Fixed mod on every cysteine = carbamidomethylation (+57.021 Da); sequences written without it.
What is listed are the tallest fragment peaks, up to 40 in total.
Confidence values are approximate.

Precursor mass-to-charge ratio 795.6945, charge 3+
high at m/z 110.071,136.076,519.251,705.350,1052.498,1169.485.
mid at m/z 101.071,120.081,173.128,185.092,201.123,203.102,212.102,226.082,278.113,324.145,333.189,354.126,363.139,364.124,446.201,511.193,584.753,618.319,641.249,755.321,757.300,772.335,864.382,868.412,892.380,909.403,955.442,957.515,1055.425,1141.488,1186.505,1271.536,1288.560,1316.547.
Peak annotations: 101.071 a1; 110.071 immonium H; 120.081 immonium F; 136.076 immonium Y; 185.092 internal-PS; 226.082 b2-H2O; 278.113 internal-YN; 333.189 y3; 363.139 b3-H2O; 364.124 b3-NH3; 446.201 b7-H2O++; 511.193 b4-NH3; 519.251 y5; 584.753 b9-H2O++; 618.319 y6; 641.249 b5-H2O; 705.350 y7; 755.321 b6-NH3; 772.335 b6; 868.412 y8; 892.380 b7-NH3; 909.403 b7; 955.442 y9; 1052.498 y10; 1169.485 b9-NH3; 1186.505 b9; 1316.547 b10-NH3
Putative peptide: QDHFMLHYNFPSYSVGETGR (high)
Modifications: none | Elemental formula: C107H149N29O32S | Precursor error: -1.1 ppm | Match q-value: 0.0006 | Order not fixed by the main ion series: Q1-L6, Y8-N9, G16-E17, T18-R20

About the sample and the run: The digesting enzyme was trypsin. The instrument was Q Exactive. Fragment m/z values are singly charged equivalents where a charge could be assigned, and as recorded otherwise.